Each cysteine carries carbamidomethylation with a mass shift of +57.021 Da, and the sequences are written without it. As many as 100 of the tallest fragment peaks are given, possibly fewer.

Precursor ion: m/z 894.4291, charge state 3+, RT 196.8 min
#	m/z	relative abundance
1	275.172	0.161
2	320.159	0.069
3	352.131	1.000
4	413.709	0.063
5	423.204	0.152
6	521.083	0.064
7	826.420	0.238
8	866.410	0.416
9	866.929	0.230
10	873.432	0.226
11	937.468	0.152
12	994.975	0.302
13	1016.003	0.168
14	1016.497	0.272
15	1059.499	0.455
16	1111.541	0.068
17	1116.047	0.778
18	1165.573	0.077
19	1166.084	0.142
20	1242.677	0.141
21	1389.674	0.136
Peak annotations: 275.172: y3+ +GAK, 1242.677: y12+, 873.432: y16++, 937.468: y17++ +Q, 994.975: y18++ +D, 1059.499: y19++ +E, 1116.047: y20++ +L, 1165.573: y21++ +V, 352.131: b3+ +MGY, 320.159: internal GYV, 1166.084: y21++ M+1
Proposed sequence: MGYVLEDQGWEMGDIQAIRVDGAK, probability 0.90
Chemical formula: C116H181N31O38S2
Calculated monoisotopic mass: 2680.2625 Da
Explained intensity: 66%
Backbone bonds with an ion: 8 of 23
Protein match: Glutathione hydrolase proenzyme (ggt, Q88E09)
Observed mass: 2680.265 Da

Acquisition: The sample was sourced from Pseudomonas putida KT2440. The sample: strain: PaW85 (KT2440 isogenic); material: whole cells; genotype: wild type; medium: M9 glucose + casamino acids; time: mid-log phase. Digestion was done with trypsin. MS used: LTQ Orbitrap XL.